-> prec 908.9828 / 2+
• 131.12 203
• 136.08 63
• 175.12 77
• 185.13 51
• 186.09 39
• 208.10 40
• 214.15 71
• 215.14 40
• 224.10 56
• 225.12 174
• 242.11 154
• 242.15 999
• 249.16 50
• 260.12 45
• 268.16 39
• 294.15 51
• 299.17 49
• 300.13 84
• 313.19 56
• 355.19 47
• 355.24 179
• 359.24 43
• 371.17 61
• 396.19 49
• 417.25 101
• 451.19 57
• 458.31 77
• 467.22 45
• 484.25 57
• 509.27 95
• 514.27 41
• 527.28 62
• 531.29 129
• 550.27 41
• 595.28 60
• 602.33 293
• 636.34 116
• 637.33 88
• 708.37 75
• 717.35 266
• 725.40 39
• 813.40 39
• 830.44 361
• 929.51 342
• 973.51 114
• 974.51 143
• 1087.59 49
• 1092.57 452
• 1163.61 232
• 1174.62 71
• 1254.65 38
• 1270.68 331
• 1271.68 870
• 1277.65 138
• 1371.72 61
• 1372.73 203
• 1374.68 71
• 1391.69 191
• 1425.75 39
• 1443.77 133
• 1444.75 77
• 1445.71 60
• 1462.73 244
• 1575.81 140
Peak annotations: {"417.25": "y4", "531.29": "y5 +N", "602.33": "y6 +A", "717.35": "y7 +D", "830.44": "y8 +L", "929.51": "y9 +V", "1092.57": "y10 +Y", "1163.61": "y11 +A", "1277.65": "y12 +N", "1391.69": "y13 +N", "1462.73": "y14 +A", "1575.81": "y15 +I", "242.15": "b2 +LQ", "355.24": "b3 +I", "725.40": "b7", "1374.68": "y13-NH3", "1445.71": "y14-NH3", "225.12": "b2-NH3", "636.34": "b6-H2O", "637.33": "b6-NH3", "708.37": "b7-NH3", "214.15": "a2", "185.13": "int. IA", "186.09": "int. AN", "299.17": "int. IAN", "300.13": "int. ANN", "313.19": "int. QIA", "371.17": "int. ANNA", "136.08": "imm(Y)"}
Top hit: LQIANNAYVLDANGNVK (almost certain)
Monoisotopic mass: 1815.9479 Da; Error: +1.7 ppm; Backbone bonds with an ion: 12 of 16; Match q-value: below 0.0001; Taxon: Frankia alni; Measured neutral mass: 1815.951 Da; Residues whose order the peaks leave open: L1-Q2, G14-K17
Probably co-isolated: GTTLATPSLGNTQDVALR (2+), giving y1 175.12, b3 260.12, y3 359.24, y4 458.31, y9 973.51, y12 1270.68, y13 1371.72

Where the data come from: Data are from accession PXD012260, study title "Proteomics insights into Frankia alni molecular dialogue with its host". Source species: Frankia alni ACN14a. Sample details: strain: ACN14a. The protease used was trypsin. Tandem mass spectra were obtained on Q Exactive.